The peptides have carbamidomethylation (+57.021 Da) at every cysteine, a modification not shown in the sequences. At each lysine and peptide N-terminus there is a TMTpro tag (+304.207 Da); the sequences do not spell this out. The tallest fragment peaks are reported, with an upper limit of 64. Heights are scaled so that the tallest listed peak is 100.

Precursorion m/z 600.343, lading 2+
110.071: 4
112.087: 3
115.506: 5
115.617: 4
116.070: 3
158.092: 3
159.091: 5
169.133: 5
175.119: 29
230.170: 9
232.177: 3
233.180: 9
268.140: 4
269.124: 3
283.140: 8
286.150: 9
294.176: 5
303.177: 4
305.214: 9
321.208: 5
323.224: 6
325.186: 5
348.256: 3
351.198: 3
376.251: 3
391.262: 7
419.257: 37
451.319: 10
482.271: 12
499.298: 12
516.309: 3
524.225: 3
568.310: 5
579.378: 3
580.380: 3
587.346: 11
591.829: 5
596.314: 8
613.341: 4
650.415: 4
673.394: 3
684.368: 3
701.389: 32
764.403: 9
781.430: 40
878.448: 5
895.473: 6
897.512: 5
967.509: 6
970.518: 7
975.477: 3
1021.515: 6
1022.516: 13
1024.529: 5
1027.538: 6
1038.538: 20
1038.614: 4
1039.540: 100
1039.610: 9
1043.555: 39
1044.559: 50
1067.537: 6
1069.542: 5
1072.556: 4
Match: NPANPVQR
Assignment confidence: confident
Could also be: none found
Modified residues: only the fixed ones
Theoretical neutral mass: 1198.6743 Da
Cleavages seen: 6 of 7
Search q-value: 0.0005
Neutral mass: 1198.671 Da
Interpreted peaks: R-NH3 immonium 112.09, y1-NH3 158.09, y1 175.12, internal PAN 283.14, y2-NH3 286.15, y2 303.18, intact tag 305.21, internal PVQ 325.19, a1 391.26, b1 419.26, y4-NH3 482.27, y4 499.30, b2 516.31, b3 587.35, p-NH3(2+) 591.83, y5-NH3 596.31, y5 613.34, a4 673.39, b4 701.39, y7-NH3 764.40, y7 781.43, b6 897.51

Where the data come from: organism=Homo sapiens. Peptides were generated by digestion with trypsin. Data were collected with HCD fragmentation on Orbitrap Exploris 480.